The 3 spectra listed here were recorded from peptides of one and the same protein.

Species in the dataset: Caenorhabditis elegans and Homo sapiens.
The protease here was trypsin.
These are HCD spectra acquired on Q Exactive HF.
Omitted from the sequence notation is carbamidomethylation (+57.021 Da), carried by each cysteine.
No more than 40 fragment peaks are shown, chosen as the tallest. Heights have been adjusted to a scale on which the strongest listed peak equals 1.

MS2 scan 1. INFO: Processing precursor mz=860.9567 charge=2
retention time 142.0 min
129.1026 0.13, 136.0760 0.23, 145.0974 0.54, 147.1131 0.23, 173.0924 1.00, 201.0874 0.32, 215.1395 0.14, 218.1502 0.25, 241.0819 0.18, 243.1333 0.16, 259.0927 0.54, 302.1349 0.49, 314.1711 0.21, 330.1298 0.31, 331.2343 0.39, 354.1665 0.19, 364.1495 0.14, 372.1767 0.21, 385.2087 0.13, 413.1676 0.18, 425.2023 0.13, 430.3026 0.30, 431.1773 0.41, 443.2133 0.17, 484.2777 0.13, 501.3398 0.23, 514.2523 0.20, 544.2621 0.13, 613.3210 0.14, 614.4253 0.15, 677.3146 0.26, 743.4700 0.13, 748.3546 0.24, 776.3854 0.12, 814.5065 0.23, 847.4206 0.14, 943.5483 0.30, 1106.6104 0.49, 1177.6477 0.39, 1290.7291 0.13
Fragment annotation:
* 147.1131 = y1
* 218.1502 = y2
* 331.2343 = y3
* 430.3026 = y4
* 501.3398 = y5
* 614.4253 = y6
* 743.4700 = y7
* 814.5065 = y8
* 943.5483 = y9
* 1106.6104 = y10
* 1177.6477 = y11
* 1290.7291 = y12
* 173.0924 = b2
* 302.1349 = b3
* 431.1773 = b4
* 544.2621 = b5
* 129.1026 = y1-H2O
* 413.1676 = b4-H2O
* 145.0974 = a2
* 201.0874 = internal AE
* 215.1395 = internal EL-CO
* 241.0819 = internal EE-H2O
* 243.1333 = internal EL
* 259.0927 = internal EE
* 314.1711 = internal ELA
* 330.1298 = internal AEE
* 354.1665 = internal EEL-H2O
* 364.1495 = internal AYE
* 372.1767 = internal EEL
* 385.2087 = internal AELA
* 443.2133 = internal AEEL
* 136.0760 = Imm-Y
Candidate peptides:
* TAEELAYEAELAVLAK (99%)

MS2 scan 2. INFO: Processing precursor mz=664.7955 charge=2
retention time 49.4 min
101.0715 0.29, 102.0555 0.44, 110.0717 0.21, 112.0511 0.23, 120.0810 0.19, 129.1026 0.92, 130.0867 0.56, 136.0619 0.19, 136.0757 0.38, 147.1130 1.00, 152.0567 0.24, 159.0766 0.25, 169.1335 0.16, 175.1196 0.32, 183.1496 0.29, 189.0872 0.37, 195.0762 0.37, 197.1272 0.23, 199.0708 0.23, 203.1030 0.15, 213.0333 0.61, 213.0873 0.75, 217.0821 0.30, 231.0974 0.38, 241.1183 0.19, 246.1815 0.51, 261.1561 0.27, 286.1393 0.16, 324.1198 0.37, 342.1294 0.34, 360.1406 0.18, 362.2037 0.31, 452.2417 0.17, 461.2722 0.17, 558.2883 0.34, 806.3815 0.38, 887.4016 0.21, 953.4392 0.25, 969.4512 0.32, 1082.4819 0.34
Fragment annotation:
* 147.1130 = y1
* 261.1561 = y2
* 362.2037 = y3
* 461.2722 = y4
* 806.3815 = y7
* 969.4512 = y8
* 231.0974 = b2
* 360.1406 = b3
* 129.1026 = y1-H2O
* 130.0867 = y1-NH3
* 213.0873 = b2-H2O
* 342.1294 = b3-H2O
* 102.0555 = a1
* 203.1030 = a2
* 101.0715 = Imm-Q
* 136.0757 = Imm-Y
Candidate peptides:
* (+42.01)-STEYGCQVTNK (99%)

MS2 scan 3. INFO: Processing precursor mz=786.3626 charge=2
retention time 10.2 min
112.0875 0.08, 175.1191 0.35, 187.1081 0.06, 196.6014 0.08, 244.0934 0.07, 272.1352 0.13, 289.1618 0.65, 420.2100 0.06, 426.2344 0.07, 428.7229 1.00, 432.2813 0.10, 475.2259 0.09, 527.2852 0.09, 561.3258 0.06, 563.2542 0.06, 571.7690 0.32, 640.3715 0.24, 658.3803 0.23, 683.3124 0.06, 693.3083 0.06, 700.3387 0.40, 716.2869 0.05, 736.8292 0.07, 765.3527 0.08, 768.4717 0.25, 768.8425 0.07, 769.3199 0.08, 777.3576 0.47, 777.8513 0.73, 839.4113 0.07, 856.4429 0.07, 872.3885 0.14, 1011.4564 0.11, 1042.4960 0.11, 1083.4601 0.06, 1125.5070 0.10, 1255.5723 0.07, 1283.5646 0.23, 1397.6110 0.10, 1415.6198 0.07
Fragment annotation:
* 175.1191 = y1
* 289.1618 = y2
* 475.2259 = y4
* 700.3387 = y6
* 856.4429 = y7
* 428.7229 = y7^2
* 571.7690 = y10^2
* 693.3083 = y12^2
* 736.8292 = y13^2
* 187.1081 = b2
* 716.2869 = b7
* 872.3885 = b8
* 1283.5646 = b12
* 1397.6110 = b13
* 272.1352 = y2-NH3
* 683.3124 = y6-NH3
* 839.4113 = y7-NH3
* 420.2100 = y7-NH3^2
* 1011.4564 = y9-NH3
* 1125.5070 = y10-NH3
* 563.2542 = y10-NH3^2
* 1255.5723 = a12
* 777.3576 = parent-H2O^2
* 777.8513 = parent-NH3^2
* 244.0934 = internal NE
* 112.0875 = Imm-R-NH3
Candidate peptides:
* VSNENGDRPQGENR (99%)

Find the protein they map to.
Hyaluronan/mRNA-binding protein domain-containing protein (vig-1, H2KYR1, Caenorhabditis elegans).

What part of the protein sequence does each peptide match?
STEYGCQVTNK (2-12), VSNENGDRPQGENR (91-104), TAEELAYEAELAVLAK (236-251).

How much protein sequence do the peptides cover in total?
A total of 41 of 378 residues (11%).